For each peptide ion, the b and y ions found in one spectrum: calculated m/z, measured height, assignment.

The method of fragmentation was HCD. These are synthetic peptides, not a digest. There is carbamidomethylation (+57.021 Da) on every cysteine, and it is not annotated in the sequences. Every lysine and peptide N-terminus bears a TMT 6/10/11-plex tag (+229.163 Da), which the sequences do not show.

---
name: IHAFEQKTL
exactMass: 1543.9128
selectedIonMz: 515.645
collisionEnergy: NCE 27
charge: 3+
mz: [132.1019, 233.1496, 240.6602, 276.1788, 343.2543, 349.7130, 359.7367, 414.2343, 424.2580, 478.2636, 480.3132, 497.7922, 533.3107, 551.3503, 590.4075, 656.8925, 698.4187, 707.4164, 718.4661, 827.4613, 847.5087, 994.5771]
intensity: [0.045, 0.182, 0.341, 0.568, 0.091, 0.591, 0.068, 1.000, 0.068, 0.659, 0.591, 0.068, 0.045, 0.591, 0.614, 0.341, 0.182, 0.045, 0.454, 0.182, 0.387, 0.091]
ion: ["y1", "y2", "b2^2+", "b3^2+", "b1", "b4^2+", "y4^2+", "b5^2+", "y5^2+", "b6^2+", "b2", "y6^2+", "y7^2+", "b3", "y3", "b7^2+", "b4", "b8^2+", "y4", "b5", "y5", "y6"]

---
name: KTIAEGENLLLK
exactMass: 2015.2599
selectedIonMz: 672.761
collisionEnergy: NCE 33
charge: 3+
mz: [294.2177, 344.7415, 376.2757, 401.2836, 436.8021, 489.3598, 501.3234, 529.8342, 587.4281, 594.3555, 602.4438, 651.3769, 688.4758, 707.9189, 715.5280, 764.4610, 801.5599, 821.0030, 829.5709, 872.5970, 958.6135, 1001.6395, 1015.6349, 1058.6610, 1144.6775, 1187.7036, 1215.7146, 1301.7466]
intensity: [0.040, 0.090, 0.510, 0.220, 0.180, 0.780, 0.360, 0.130, 0.020, 0.430, 0.500, 1.000, 0.010, 0.670, 0.100, 0.240, 0.010, 0.050, 0.070, 0.020, 0.010, 0.020, 0.050, 0.010, 0.020, 0.020, 0.030, 0.010]
ion: ["b1^2+", "b2^2+", "y1", "b3^2+", "b4^2+", "y2", "b5^2+", "b6^2+", "b1", "b7^2+", "y3", "b8^2+", "b2", "b9^2+", "y4", "b10^2+", "b3", "b11^2+", "y5", "b4", "y6", "b5", "y7", "b6", "y8", "b7", "y9", "b8"]

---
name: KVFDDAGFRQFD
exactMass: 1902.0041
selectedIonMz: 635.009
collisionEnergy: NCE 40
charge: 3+
mz: [134.0448, 281.1132, 294.2177, 343.7519, 409.1718, 417.2861, 474.7996, 532.3130, 565.2729, 567.8316, 587.4281, 596.3423, 669.8765, 686.4965, 712.3413, 747.9271, 769.3628, 840.3999, 948.5919, 955.4268, 1063.6188, 1070.4537, 1134.6559, 1191.6774, 1217.5222, 1316.5906]
intensity: [0.070, 0.090, 0.300, 0.230, 0.020, 0.110, 0.550, 1.000, 0.050, 0.210, 0.060, 0.630, 0.180, 0.020, 0.020, 0.030, 0.090, 0.560, 0.010, 0.230, 0.030, 0.050, 0.010, 0.020, 0.080, 0.070]
ion: ["y1", "y2", "b1^2+", "b2^2+", "y3", "b3^2+", "b4^2+", "b5^2+", "y4", "b6^2+", "b1", "b7^2+", "b8^2+", "b2", "y5", "b9^2+", "y6", "y7", "b4", "y8", "b5", "y9", "b6", "b7", "y10", "y11"]

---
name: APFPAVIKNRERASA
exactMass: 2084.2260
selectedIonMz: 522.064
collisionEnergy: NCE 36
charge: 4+
mz: [301.2073, 345.1881, 387.5614, 398.2601, 404.2252, 514.3089, 533.2678, 545.3285, 561.3433, 563.3317, 580.8385, 595.6826, 637.3806, 686.9147, 713.4184, 722.4333, 770.9597, 812.4868, 844.4939, 893.0203]
intensity: [0.882, 0.029, 0.029, 0.147, 0.059, 0.529, 0.029, 1.000, 0.088, 0.029, 0.059, 0.794, 0.177, 0.177, 0.235, 0.177, 0.618, 0.059, 0.059, 0.118]
ion: ["b1", "y6^2+", "y8^3+", "b2", "y4", "y12^3+", "y5", "b3", "b11^3+", "y13^3+", "y8^2+", "y14^3+", "y9^2+", "y10^2+", "b5", "y11^2+", "y12^2+", "b6", "y13^2+", "y14^2+"]

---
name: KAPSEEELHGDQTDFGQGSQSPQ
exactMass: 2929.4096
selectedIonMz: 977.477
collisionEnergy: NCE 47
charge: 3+
mz: [147.0764, 244.1292, 294.2177, 329.7362, 331.1612, 421.7787, 486.2999, 550.8212, 587.4281, 615.3425, 658.4652, 671.8846, 740.4140, 768.9247, 826.4382, 842.5500, 971.5926, 1100.6353, 1229.6777, 1342.7618]
intensity: [0.480, 1.000, 0.030, 0.040, 0.060, 0.030, 0.100, 0.200, 0.300, 0.480, 0.130, 0.170, 0.030, 0.010, 0.040, 0.010, 0.030, 0.060, 0.100, 0.040]
ion: ["y1", "y2", "b1^2+", "b2^2+", "y3", "b4^2+", "b5^2+", "b6^2+", "b1", "b7^2+", "b2", "b8^2+", "b9^2+", "b10^2+", "b11^2+", "b4", "b5", "b6", "b7", "b8"]

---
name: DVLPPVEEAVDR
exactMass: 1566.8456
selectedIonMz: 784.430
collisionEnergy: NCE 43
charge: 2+
mz: [175.1190, 290.1459, 345.1971, 389.2143, 444.2656, 460.2514, 506.2589, 557.3496, 589.2940, 654.4024, 718.3366, 817.4050, 850.5236, 914.4578, 979.5662, 1011.5106, 1124.5946, 1223.6631]
intensity: [0.460, 0.040, 1.000, 0.020, 0.510, 0.150, 0.020, 0.350, 0.080, 0.020, 0.020, 0.020, 0.020, 0.050, 0.010, 0.130, 0.020, 0.040]
ion: ["y1", "y2", "b1", "y3", "b2", "y4", "y9^2+", "b3", "y5", "b4", "y6", "y7", "b6", "y8", "b7", "y9", "y10", "y11"]

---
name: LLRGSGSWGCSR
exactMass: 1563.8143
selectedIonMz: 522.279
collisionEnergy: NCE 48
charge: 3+
mz: [175.1190, 262.1510, 306.7234, 335.2341, 343.2543, 407.2608, 422.1816, 450.7769, 456.3383, 479.2031, 543.8165, 572.3273, 665.2824, 752.3145, 809.3359, 896.3679, 900.5464, 953.3894]
intensity: [0.630, 0.150, 0.050, 0.060, 1.000, 0.050, 0.080, 0.160, 0.240, 0.570, 0.080, 0.060, 0.150, 0.080, 0.070, 0.040, 0.040, 0.120]
ion: ["y1", "y2", "b3^2+", "b4^2+", "b1", "b6^2+", "y3", "b7^2+", "b2", "y4", "b8^2+", "b9^2+", "y5", "y6", "y7", "y8", "b7", "y9"]